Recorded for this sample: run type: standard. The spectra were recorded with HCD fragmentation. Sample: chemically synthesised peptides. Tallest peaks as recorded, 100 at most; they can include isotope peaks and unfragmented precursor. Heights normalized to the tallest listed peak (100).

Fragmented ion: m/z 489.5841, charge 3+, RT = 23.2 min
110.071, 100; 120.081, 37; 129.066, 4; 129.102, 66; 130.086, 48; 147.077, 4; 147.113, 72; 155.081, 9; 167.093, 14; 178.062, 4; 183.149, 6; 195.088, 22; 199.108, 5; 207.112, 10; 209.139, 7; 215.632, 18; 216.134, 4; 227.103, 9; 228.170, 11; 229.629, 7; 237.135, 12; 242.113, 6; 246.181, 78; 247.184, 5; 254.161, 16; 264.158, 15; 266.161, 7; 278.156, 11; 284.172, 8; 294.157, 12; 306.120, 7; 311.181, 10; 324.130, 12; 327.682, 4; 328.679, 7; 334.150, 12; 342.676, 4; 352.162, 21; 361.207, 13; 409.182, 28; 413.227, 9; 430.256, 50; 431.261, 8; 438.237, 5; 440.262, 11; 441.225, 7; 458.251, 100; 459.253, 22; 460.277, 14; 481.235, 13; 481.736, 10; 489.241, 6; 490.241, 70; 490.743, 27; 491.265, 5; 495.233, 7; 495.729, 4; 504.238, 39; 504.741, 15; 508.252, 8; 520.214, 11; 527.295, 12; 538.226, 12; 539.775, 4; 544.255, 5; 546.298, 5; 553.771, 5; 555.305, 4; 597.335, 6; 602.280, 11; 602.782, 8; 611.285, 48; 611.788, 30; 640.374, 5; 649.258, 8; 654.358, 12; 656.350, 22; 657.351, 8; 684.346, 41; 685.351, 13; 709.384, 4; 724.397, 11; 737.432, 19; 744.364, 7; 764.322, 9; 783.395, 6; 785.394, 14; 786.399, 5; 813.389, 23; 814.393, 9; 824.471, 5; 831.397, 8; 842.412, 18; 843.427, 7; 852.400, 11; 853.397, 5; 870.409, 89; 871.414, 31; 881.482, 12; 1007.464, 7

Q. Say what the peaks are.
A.
imm H	110.071
imm F	120.081
y1-H2O	129.102
y1-NH3	130.086
y1	147.113
internal-GH-CO	167.093
internal-GH	195.088
internal-PE-CO	199.108
internal-PE	227.103
y2-H2O	228.170
b4²⁺	229.629
b2-NH3	237.135
y2	246.181
y2 13C	247.184
b2	254.161
b5²⁺	278.156
b3-NH3	294.157
internal-EGH-H2O	306.120
b3	311.181
internal-EGH	324.130
y6²⁺	327.682
b6²⁺	342.676
internal-HVD	352.162
y3	361.207
internal-GHVD	409.182
a4	430.256
a4 13C	431.261
b4-NH3	441.225
b4	458.251
b4 13C	459.253
y4	460.277
b9-H2O²⁺	495.233
b9-NH3²⁺	495.729
b9²⁺	504.238
b9²⁺ 13C	504.741
b10²⁺	553.771
b5	555.305
y5	597.335
b11-H2O²⁺	602.280
b11-H2O²⁺ 13C	602.782
b11²⁺	611.285
b11²⁺ 13C	611.788
y6	654.358
a6	656.350
a6 13C	657.351
b6	684.346
b6 13C	685.351
y7	783.395
a7	785.394
a7 13C	786.399
b7	813.389
b7 13C	814.393
a8	842.412
b8-H2O	852.400
b8-H2O 13C	853.397
b8	870.409
b8 13C	871.414
b9	1007.464

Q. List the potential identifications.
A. PRGFPEEGHVDVK
Probability correct: 99%

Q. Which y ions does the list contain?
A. y1, y2, y3, y4, y5, y6 and y7.